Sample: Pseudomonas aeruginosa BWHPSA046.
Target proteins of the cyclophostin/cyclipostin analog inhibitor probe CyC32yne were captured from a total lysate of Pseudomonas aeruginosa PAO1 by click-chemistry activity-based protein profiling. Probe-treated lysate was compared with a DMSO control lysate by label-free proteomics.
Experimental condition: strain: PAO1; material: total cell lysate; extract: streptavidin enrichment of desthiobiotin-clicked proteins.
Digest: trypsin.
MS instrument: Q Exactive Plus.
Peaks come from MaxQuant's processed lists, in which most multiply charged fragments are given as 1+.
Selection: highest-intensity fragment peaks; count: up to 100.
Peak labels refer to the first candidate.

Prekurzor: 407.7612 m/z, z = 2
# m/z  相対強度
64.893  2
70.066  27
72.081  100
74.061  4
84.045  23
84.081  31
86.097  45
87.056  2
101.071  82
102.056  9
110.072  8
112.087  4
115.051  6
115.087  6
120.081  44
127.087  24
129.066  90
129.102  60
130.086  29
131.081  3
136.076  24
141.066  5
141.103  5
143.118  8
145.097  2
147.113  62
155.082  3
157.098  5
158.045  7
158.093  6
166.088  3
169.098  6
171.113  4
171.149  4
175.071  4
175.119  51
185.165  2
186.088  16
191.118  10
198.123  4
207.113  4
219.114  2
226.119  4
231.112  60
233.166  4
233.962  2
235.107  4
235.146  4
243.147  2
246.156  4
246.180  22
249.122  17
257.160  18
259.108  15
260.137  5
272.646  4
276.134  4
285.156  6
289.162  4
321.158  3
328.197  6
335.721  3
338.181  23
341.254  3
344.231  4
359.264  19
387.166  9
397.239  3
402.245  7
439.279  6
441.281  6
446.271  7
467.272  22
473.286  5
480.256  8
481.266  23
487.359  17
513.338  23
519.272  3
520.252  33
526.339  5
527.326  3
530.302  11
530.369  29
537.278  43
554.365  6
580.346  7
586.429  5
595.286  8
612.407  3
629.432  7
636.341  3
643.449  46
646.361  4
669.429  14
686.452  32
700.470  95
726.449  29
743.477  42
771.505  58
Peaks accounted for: 72.081 [imm(V)]; 84.081 [imm(K-NH3)]; 86.097 [imm(L/I)]; 101.071 [a2]; 129.066 [b2]; 129.102 [y1-H2O]; 130.086 [y1-NH3]; 147.113 [y1]; 158.093 [a3]; 186.088 [b3]; 246.180 [y2]; 257.160 [a4]; 285.156 [b4]; 328.197 [internal GVK[Carbamyl]]; 341.254 [y3-H2O]; 359.264 [y3]; 441.281 [internal GVK[Carbamyl]L]; 513.338 [y4-NH3]; 530.369 [y4]; 612.407 [y5-NH3]; 629.432 [y5]; 669.429 [y6-NH3]; 686.452 [y6]; 726.449 [y7-NH3]; 743.477 [y7]
Peptide: AGGVK[Carbamyl]LVK 0.90
Mods: carbamylation on K5 | Molecular formula: C36H67N11O10 | Calculated monoisotopic mass: 813.5072 Da | Matched intensity: 46% | Bond coverage: 7 of 7 | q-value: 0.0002 | Protein match: Succinate--CoA ligase [ADP-forming] subunit beta (sucC, P53593) | Location: 57-64 | Species: Pseudomonas aeruginosa | Precursor neutral mass: 813.508 Da | Residues the ladder does not order: none